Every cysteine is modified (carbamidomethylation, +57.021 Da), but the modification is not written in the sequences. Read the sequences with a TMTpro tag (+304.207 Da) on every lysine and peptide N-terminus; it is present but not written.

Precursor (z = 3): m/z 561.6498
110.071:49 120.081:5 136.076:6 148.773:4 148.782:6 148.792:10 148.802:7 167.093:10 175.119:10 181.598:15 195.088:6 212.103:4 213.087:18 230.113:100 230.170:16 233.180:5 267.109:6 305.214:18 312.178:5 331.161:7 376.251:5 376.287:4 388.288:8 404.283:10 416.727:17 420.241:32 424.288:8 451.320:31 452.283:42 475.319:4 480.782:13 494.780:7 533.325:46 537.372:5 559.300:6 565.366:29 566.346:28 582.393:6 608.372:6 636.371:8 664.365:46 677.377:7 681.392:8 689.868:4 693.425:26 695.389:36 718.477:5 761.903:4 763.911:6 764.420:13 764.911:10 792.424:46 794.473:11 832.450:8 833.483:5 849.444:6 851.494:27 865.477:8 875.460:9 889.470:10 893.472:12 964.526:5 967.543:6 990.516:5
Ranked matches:
* FLQTGHEDK [firm, 99%]
Molecular formula: C63[13C]14H121N15[15N]4O22
Precursor error: -0.5 ppm
Bond coverage: 8 of 8
Taxon: Mus musculus
Residues the ladder does not order: none
Peak assignments: H immonium (110.071), F immonium (120.081), intact tag (305.214), y4^2+ (416.727), a1 (424.288), y1 (451.320), b1 (452.283), b6^2+ (494.780), a2 (537.372), b7^2+ (559.300), b2 (565.366), y2 (566.346), y3-H2O (677.377), b3 (693.425), y3 (695.389), b4 (794.473), y4 (832.450), b5-H2O (833.483), b5 (851.494), y5 (889.470), y6 (990.516)

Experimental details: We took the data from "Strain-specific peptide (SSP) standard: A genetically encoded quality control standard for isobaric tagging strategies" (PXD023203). Source species: Mus musculus. Sample conditions: material: liver; mixed channels: liver from 8 mouse strains (129S1/SvImJ, A/J, C57BL/6J, CAST/EiJ, NOD/ShiLtJ, NZO/HlLtJ, PWK/PhJ, WSB/EiJ). Enzymatic digestion was performed using trypsin. The mass spectrometer used was Orbitrap Eclipse, with HCD as the fragmentation method.